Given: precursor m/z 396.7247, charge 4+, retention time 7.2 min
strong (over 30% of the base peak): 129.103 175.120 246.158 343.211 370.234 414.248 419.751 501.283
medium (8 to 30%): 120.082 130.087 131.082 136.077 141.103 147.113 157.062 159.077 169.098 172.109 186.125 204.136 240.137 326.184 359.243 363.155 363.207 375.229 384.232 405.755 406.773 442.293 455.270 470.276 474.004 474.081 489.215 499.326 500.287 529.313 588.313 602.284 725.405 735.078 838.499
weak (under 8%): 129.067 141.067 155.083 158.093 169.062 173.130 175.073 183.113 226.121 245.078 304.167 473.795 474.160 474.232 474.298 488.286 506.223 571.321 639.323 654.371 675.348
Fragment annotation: 175.120: y1, 246.158: y2, 343.211: y3, 172.109: y3++, 414.248: y4, 501.283: y5, 588.313: y6, 675.348: y7, 654.371: b7, 384.232: b8++, 838.499: b9, 419.751: b9++, 455.270: b10++, 158.093: y1-NH3, 326.184: y3-NH3, 375.229: b8-H2O++, 240.137: internal APA
Best candidate: RKPASGGLAASSSAPAR
Match probability: 98%
Close rivals: -
Chemical formula: C65H114N24O22; Precursor mass error: +9.9 ppm; Matched intensity: 39%; Bonds covered: 10 of 16; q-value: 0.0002; Protein match: DNA mismatch repair protein Msh3 (MSH3, P20585); Taxon: Homo sapiens; Measured neutral mass: 1582.870 Da; Residues whose order the peaks leave open: R1-G7

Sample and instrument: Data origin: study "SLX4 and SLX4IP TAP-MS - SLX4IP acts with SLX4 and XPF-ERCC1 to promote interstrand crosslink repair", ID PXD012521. The sample was taken from Homo sapiens. Conditions of this sample: strain: HEK293T; material: cells; treatment: untreated; extract: tandem affinity purification (streptavidin and S-protein beads). The proteins underwent trypsin digestion. Measured on Q Exactive (HCD).